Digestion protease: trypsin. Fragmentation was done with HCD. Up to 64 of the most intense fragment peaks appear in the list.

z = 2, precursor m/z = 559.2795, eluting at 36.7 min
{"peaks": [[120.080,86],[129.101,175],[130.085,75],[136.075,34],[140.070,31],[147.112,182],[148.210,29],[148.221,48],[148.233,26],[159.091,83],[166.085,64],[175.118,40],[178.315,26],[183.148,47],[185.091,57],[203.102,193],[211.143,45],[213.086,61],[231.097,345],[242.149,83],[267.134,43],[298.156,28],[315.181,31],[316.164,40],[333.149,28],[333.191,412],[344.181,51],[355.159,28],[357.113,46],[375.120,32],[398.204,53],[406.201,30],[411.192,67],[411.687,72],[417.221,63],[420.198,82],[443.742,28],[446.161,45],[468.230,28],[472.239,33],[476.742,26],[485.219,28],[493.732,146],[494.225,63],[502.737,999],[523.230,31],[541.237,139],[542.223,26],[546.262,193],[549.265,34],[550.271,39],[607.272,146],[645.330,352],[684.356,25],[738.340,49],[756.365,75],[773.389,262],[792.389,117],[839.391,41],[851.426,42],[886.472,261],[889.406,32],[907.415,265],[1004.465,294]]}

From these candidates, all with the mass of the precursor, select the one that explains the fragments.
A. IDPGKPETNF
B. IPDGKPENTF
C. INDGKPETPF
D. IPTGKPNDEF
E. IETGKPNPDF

The answer is B.

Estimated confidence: 99%
Peaks accounted for: 502.737 y9²⁺, 1004.465 y9, 907.415 y8, 607.272 y5, 493.732 y9-H2O²⁺, 792.389 y7, 120.080 Imm-F, 166.085 y1, 494.225 y9-NH3²⁺, 398.204 internal PDGK, 183.148 a2, 211.143 b2, 267.134 y2, 851.426 b8, 550.271 p-H2O²⁺, 889.406 y8-H2O, 468.230 b9-NH3²⁺, 476.742 b9²⁺